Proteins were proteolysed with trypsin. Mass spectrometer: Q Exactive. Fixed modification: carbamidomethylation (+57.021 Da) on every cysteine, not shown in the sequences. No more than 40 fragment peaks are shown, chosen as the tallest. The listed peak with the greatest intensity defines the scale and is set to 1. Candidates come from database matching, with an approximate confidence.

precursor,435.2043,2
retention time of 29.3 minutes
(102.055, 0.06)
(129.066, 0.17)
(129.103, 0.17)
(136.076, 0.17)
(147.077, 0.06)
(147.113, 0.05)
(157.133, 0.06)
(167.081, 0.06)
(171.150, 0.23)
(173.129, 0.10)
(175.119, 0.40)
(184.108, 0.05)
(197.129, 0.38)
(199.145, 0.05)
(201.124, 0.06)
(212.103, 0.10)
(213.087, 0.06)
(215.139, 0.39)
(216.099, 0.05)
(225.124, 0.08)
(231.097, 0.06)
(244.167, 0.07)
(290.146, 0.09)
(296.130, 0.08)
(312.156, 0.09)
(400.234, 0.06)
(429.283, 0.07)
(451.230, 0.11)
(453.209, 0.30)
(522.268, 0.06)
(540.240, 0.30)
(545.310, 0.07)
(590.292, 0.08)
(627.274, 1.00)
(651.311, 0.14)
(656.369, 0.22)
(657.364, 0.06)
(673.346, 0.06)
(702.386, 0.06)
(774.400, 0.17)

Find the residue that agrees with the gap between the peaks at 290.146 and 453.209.
gap=163.063; residue=tyrosine (Y); residue mass=163.063

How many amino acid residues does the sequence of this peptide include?
The peptide has 7 residues.

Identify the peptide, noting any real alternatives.
  EISSYDR - 0.99

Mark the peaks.
  627.274 y5
  175.119 y1
  215.139 a2
  540.240 y4
  453.209 y3
  136.076 imm. Y
  173.129 internal IS-CO
  312.156 b3-H2O
  290.146 y2
  225.124 b2-H2O
  102.055 a1
  201.124 internal IS

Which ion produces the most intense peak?
m/z 627.274 = y5; the last 5 residues (SSYDR), charge 1+.

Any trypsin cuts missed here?
The peptide contains none.